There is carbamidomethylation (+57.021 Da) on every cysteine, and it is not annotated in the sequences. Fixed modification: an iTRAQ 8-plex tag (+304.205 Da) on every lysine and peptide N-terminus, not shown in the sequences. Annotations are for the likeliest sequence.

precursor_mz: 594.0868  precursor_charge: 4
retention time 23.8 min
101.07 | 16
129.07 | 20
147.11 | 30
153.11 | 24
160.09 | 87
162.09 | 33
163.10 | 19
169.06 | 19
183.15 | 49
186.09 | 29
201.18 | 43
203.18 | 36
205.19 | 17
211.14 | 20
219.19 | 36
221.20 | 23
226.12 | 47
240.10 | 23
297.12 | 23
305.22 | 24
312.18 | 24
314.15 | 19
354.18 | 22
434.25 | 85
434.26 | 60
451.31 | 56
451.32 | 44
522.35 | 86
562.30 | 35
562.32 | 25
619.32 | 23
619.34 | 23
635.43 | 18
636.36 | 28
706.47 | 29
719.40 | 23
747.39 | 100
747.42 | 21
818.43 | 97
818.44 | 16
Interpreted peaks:
| m/z | ion |
|---|---|
| 451.32 | y1 +K |
| 522.35 | y2 +A |
| 635.43 | y3 +L |
| 706.47 | y4 +A |
| 562.32 | b2 +EQ |
| 619.34 | b3 +G |
| 747.39 | b4 +Q |
| 818.43 | b5 +A |
| 101.07 | immonium Q |
Putative IDs:
* EQGQAPITPQQGQALAK | confident
Elemental formula: C89[13C]14H173N29[15N]2O32 | Theoretical neutral mass: 2372.3273 Da | Explained intensity: 30% | Bonds covered: 8 of 16 | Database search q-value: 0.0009 | Protein match: Rho-related GTP-binding protein RhoG (Rhog, P84096) | Protein positions: 131-147 | Measured neutral mass: 2372.318 Da

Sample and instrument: The sample was sourced from Mus musculus. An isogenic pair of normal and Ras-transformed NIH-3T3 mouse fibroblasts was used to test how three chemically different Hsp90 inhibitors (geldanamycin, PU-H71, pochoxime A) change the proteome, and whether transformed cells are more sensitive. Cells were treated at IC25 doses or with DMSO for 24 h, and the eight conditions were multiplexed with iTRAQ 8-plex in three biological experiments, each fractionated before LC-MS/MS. Sample details: material: cultured fibroblast cells; time: 24 h treatment; medium: DMEM with 10% fetal bovine serum; mixed in run: normal NIH-3T3 and Ras-transformed NIH-3T3 cells treated with vehicle (DMSO), geldanamycin, PU-H71 or pochoxime A. The digestion used trypsin. The spectra were recorded on TripleTOF 5600.